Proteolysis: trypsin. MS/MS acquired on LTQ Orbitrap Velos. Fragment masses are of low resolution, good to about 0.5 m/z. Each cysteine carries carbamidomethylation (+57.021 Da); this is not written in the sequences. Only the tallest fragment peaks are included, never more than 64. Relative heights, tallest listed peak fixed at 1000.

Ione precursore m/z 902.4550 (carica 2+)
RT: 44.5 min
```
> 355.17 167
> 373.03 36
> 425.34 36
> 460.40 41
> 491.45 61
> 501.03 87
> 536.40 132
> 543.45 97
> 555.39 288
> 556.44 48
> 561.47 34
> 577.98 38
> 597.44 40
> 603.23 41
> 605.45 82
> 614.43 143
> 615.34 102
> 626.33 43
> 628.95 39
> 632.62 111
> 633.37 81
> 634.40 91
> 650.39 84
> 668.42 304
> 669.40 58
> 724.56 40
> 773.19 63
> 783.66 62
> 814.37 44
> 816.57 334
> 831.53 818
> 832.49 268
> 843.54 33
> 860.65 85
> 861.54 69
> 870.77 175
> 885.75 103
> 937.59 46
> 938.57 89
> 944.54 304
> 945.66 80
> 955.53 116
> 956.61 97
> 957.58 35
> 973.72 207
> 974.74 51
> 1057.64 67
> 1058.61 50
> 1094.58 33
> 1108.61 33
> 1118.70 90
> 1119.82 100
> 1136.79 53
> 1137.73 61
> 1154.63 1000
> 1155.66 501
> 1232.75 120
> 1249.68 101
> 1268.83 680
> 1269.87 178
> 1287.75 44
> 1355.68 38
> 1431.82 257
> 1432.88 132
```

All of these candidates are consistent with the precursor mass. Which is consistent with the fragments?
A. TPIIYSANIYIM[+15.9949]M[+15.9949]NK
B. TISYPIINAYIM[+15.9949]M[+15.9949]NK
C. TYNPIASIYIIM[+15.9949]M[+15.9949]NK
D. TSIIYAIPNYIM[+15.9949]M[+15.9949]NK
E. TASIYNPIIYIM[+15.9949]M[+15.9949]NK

E, TASIYNPIIYIM[+15.9949]M[+15.9949]NK. In terms of matched b and y ions, the counts are 10 for A, 6 for B, 7 for C, 9 for D and 19 for E.

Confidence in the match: 99%
Ion assignments: 555.39 y4, 668.42 y5 +I, 831.53 y6 +Y, 944.54 y7 +I, 1057.64 y8 +I, 1154.63 y9 +P, 577.98 y9++, 1268.83 y10 +N, 1431.82 y11 +Y, 773.19 y12++ +I, 816.57 y13++ +S, 536.40 b5, 650.39 b6 +N, 860.65 b8 +PI, 973.72 b9 +I, 1136.79 b10 +Y, 1249.68 b11 +I, 814.37 y6-NH3, 1137.73 y9-NH3, 355.17 b4-H2O, 633.37 b6-NH3, 843.54 b8-NH3, 1118.70 b10-H2O, 1232.75 b11-NH3, 556.44 y4 isotope, 669.40 y5 isotope, 832.49 y6 isotope, 974.74 b9 isotope, 1058.61 y8 isotope, 1155.66 y9 isotope, 1269.87 y10 isotope, 1432.88 y11 isotope